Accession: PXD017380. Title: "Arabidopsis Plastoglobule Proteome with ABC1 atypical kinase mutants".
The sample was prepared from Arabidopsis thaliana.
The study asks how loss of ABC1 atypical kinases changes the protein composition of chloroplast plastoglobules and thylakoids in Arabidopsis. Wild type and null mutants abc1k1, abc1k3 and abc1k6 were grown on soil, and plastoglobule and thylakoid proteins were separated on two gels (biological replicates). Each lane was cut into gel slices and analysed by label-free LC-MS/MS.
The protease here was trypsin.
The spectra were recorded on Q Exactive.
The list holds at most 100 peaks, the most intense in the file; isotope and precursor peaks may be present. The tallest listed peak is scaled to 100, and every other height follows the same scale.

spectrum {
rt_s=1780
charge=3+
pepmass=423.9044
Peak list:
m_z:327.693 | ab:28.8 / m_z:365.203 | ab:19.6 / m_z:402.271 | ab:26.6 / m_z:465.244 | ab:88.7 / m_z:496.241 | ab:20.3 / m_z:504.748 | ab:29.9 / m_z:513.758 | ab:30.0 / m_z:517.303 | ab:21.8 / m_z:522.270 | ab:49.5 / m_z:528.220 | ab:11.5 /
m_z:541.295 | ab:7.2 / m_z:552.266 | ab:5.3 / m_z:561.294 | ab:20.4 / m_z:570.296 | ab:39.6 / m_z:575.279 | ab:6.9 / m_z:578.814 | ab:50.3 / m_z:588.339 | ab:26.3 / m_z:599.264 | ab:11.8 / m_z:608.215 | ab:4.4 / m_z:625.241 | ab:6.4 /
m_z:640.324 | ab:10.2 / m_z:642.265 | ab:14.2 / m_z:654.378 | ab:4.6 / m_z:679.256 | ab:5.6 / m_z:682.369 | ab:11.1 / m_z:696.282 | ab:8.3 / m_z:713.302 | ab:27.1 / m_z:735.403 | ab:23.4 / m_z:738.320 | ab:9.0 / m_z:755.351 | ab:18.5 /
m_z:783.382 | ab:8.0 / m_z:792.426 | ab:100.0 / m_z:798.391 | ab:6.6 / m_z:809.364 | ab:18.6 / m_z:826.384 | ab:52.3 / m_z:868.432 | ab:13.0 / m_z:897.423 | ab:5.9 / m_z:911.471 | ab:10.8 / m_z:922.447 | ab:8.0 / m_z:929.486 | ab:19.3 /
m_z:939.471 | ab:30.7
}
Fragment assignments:
- y4, 402.27
- y5 +D, 517.30
- y6 +A, 588.34
- y7 +F, 735.40
- y8 +G, 792.43
- y9 +H, 929.49
- y9^2, 465.24
- y10^2 +N, 522.27
- y11^2 +L, 578.81
- b6, 682.37
- b8 +AD, 868.43
- b9 +A, 939.47
- y9-H2O, 911.47
- y10-NH3^2, 513.76
- y11-NH3^2, 570.30
- b9-NH3, 922.45
- a6, 654.38
Possible peptides:
1. LLNHGFADAIAK, probability 99%
PTMs: none; Monoisotopic mass: 1268.6877 Da; Mass error: +2.9 ppm; Intensity explained: 61%; Cleavages seen: 9 of 11; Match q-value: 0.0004; Observed mass: 1268.691 Da; Order taken from the database: I10-K12